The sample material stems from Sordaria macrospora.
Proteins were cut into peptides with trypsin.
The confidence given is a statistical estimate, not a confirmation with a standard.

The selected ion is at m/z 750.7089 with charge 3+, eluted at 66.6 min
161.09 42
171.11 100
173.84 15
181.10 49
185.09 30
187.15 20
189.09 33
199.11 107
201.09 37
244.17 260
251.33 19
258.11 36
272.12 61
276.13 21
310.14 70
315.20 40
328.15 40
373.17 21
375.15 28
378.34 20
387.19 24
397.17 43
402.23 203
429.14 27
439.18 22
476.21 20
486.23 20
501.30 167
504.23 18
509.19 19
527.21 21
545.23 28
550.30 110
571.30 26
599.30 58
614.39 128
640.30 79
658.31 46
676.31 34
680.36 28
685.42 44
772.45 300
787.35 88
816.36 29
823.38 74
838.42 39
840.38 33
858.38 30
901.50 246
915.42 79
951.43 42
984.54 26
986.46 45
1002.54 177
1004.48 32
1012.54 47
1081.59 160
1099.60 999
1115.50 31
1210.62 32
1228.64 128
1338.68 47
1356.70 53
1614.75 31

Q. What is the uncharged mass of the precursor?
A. Result 2249.105 Da; calc: (m/z − 1.00728) × 3.

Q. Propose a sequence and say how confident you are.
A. STTTGDLFAGAEPTESALVSAPK
How sure: 0.99

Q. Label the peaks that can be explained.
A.
a2: 161.09
internal-PT-28: 171.11
internal-PT-18: 181.10
b2: 189.09
internal-PT: 199.11
internal-AE: 201.09
y2: 244.17
internal-GAE: 258.11
b3-18: 272.12
internal-FAG: 276.13
internal-EPT-18: 310.14
y3: 315.20
internal-EPT: 328.15
b4-18: 373.17
internal-TGDL: 387.19
y4: 402.23
y5: 501.30
b6-18: 545.23
y11(2+): 550.30
internal-PTESAL: 599.30
y6: 614.39
b7-18: 658.31
b7: 676.31
y7: 685.42
y8: 772.45
b8: 823.38
y9: 901.50
b10: 951.43
y10-18: 984.54
y10: 1002.54
b11-18: 1004.48
y11-18: 1081.59
y11: 1099.60
y12-18: 1210.62
y12: 1228.64
y14-18: 1338.68
y14: 1356.70